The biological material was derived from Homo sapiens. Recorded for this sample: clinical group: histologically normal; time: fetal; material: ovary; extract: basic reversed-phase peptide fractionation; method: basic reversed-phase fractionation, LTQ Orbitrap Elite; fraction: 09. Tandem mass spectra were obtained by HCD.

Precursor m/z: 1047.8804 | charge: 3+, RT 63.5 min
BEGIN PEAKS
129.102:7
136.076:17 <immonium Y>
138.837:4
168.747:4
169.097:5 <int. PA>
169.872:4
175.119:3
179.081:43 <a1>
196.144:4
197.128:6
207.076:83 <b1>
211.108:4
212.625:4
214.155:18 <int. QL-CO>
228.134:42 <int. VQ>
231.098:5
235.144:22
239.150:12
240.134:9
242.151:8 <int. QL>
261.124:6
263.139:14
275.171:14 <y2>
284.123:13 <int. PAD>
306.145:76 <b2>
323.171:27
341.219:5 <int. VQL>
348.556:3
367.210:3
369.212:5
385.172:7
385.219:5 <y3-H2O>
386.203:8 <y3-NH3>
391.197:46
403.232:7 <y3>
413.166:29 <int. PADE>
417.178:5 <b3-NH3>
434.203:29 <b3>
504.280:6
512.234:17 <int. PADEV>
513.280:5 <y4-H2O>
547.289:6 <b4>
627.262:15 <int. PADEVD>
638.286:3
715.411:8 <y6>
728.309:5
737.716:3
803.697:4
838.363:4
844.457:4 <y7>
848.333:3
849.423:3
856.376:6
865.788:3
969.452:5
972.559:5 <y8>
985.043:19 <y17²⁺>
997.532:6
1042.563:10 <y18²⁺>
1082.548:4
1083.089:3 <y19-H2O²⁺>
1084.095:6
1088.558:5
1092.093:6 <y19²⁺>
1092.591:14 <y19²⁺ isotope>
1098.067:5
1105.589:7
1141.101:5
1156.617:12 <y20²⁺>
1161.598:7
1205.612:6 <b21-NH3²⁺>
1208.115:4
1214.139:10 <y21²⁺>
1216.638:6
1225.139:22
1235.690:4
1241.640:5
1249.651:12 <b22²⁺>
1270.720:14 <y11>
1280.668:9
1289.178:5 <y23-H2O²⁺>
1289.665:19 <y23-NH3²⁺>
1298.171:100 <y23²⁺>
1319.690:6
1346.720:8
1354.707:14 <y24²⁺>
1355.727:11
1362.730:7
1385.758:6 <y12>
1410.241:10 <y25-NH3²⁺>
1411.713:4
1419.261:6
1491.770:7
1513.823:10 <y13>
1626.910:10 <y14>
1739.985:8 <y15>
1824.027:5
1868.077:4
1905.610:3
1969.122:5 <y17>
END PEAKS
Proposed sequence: (carb)-YVQLPADEVDTQLLQDAARKEALQQKQ
Match confidence: very strong
Calculated monoisotopic mass: 3140.6102 Da | Error: +2.9 ppm | Share of listed intensity explained: 65% | Bond coverage: 20 of 26 | Species: Homo sapiens | Precursor neutral mass: 3140.619 Da